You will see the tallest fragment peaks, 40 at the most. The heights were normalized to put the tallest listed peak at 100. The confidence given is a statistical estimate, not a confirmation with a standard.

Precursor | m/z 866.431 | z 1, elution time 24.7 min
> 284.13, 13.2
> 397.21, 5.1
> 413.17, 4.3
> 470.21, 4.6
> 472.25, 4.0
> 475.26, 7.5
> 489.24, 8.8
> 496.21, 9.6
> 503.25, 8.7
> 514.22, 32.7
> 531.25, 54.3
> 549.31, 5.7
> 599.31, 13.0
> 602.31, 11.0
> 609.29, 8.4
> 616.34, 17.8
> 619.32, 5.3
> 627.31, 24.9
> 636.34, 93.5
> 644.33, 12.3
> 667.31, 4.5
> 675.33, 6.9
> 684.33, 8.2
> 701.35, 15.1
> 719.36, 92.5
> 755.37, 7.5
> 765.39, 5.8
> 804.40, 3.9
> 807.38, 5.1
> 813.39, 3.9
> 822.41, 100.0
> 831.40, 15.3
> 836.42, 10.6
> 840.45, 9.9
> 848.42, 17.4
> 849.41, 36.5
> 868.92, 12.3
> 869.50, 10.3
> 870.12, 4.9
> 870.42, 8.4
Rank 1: TESGRIGF 0.99
PTMs: none | Chemical formula: C37H59N11O13 | Source protein: Integrin beta-2 (ITGB2, P05107) | Neutral mass: 865.424 Da | Order not shown by the fragments: G4-R5
Marked peaks: 475.26 -> y4-NH3; 503.25 -> a5; 514.22 -> b5-NH3; 531.25 -> b5; 549.31 -> y5; 616.34 -> a6; 619.32 -> y6-NH3; 627.31 -> b6-NH3; 636.34 -> y6; 644.33 -> b6; 701.35 -> b7; 765.39 -> y7; 848.42 -> parent-H2O; 849.41 -> parent-NH3

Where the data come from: The sample was sourced from Homo sapiens. Experimental condition: material: pleural effusion cells; clinical group: epithelioid malignant pleural mesothelioma; extract: HLA class I peptides (W6/32 immunoprecipitation). The spectra come from peptides that were not subjected to protease digestion. MS/MS acquired on Bruker Daltonics timsTOF series.